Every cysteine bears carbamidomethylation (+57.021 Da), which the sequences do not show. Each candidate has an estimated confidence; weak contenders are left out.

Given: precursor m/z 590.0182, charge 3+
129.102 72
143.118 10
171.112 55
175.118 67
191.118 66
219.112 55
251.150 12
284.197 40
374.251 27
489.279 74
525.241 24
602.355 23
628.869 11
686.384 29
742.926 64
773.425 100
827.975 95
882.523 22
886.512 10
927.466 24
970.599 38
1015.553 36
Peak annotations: {"773.425": "y7", "827.975": "y15^2+", "489.279": "y4", "175.118": "y1", "742.926": "y13^2+", "171.112": "b2", "284.197": "b3", "1015.553": "y9", "686.384": "y12^2+", "374.251": "y3", "602.355": "y5", "882.523": "b8", "628.869": "y11^2+", "143.118": "a2", "886.512": "y8"}
Shortlist: {"LGLLDKLELGNLDAKR": 0.99}
Mods: none | Elemental formula: C78H138N22O24 | Cleavages seen: 12 of 15 | Species: Pseudomonas putida | Order not shown by the fragments: K6-L7, G10-N11, A14-K15

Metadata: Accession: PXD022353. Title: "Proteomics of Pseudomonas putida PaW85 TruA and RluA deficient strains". Sample origin: Pseudomonas putida KT2440. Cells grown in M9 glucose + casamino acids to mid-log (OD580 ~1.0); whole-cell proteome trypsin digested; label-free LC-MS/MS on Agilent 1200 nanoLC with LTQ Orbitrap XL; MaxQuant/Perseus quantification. Sample conditions: strain: PaW85 (KT2440 isogenic); material: whole cells; genotype: rluA deletion; medium: M9 glucose + casamino acids; time: mid-log phase. Peptides were generated by digestion with trypsin. Instrument = LTQ Orbitrap XL.